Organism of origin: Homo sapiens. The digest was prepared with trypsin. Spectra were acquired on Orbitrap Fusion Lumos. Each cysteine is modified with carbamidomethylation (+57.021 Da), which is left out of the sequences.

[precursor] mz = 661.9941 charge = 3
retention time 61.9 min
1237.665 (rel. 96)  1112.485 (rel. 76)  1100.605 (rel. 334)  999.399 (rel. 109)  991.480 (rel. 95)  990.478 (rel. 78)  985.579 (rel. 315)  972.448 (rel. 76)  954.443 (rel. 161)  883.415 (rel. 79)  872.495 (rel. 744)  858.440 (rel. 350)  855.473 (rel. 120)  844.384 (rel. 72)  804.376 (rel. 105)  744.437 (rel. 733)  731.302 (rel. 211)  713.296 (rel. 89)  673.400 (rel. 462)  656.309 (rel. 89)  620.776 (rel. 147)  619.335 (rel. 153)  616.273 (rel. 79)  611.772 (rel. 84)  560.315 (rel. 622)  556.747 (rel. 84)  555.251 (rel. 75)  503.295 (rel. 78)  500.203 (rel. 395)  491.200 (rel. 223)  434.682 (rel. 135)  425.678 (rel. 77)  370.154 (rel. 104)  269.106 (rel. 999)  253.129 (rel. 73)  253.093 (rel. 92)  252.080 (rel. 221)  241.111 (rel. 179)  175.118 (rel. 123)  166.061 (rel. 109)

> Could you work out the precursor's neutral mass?
Result 1982.960 Da; calc: (m/z − 1.00728) × 3.

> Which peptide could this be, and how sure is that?
* MHTTFEHDIQALGTQVR, near certain, 99%

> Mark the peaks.
175.118,y1
241.111,a2
253.093,internal HD
269.106,b2
370.154,b3
491.200,b8-H2O 2+
500.203,b8 2+
503.295,y4
556.747,b9 2+
560.315,y5
611.772,b10-H2O 2+
619.335,y11 2+
620.776,b10 2+
673.400,y6
744.437,y7
855.473,y8-NH3
858.440,y15 2+
872.495,y8
985.579,y9
999.399,b8
1100.605,y10
1112.485,b9
1237.665,y11